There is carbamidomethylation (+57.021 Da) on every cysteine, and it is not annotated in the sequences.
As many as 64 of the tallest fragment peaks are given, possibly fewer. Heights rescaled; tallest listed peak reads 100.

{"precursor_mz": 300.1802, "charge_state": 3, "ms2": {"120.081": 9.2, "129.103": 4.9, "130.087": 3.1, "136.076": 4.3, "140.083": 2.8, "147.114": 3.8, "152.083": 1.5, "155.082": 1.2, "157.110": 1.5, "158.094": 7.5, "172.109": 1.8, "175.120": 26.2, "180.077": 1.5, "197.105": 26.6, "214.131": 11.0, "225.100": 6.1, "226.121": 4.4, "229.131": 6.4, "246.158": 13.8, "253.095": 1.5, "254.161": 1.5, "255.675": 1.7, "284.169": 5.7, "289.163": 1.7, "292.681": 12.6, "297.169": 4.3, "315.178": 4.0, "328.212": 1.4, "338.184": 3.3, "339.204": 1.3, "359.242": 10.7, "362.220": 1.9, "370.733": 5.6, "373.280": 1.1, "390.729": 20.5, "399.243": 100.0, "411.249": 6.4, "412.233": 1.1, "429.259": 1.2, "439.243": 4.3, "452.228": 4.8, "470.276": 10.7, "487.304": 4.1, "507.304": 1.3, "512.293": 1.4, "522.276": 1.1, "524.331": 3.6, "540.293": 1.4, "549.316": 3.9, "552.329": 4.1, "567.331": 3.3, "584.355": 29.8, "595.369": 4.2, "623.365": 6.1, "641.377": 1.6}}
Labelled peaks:
| m/z | ion |
|---|---|
| 175.120 | y1+ |
| 246.158 | y2+ |
| 359.242 | y3+ |
| 487.304 | y4+ |
| 584.355 | y5+ |
| 292.681 | y5++ |
| 370.733 | y6++ |
| 399.243 | y7++ |
| 315.178 | b3+ |
| 158.094 | b3++ |
| 412.233 | b4+ |
| 540.293 | b5+ |
| 157.110 | y1-H2O+ |
| 229.131 | y2-NH3+ |
| 470.276 | y4-NH3+ |
| 567.331 | y5-NH3+ |
| 284.169 | y5-NH3++ |
| 362.220 | y6-NH3++ |
| 390.729 | y7-NH3++ |
| 297.169 | b3-H2O+ |
| 522.276 | b5-H2O+ |
| 214.131 | internal GR |
| 226.121 | internal PQ |
| 254.161 | internal RP |
| 339.204 | internal PQI |
| 439.243 | internal GRPQ |
Rank 1: TGRPQIAR, probability 99%
Mods: none
Formula: C37H67N15O11
Monoisotopic mass: 897.5144 Da
Mass error: +4.8 ppm
Matched intensity: 72%
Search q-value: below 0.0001
Order not fixed by the main ion series: none

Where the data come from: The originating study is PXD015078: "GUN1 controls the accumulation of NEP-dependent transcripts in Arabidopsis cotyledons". The sample material stems from Arabidopsis thaliana. For digestion, trypsin was used. Source instrument: Q Exactive.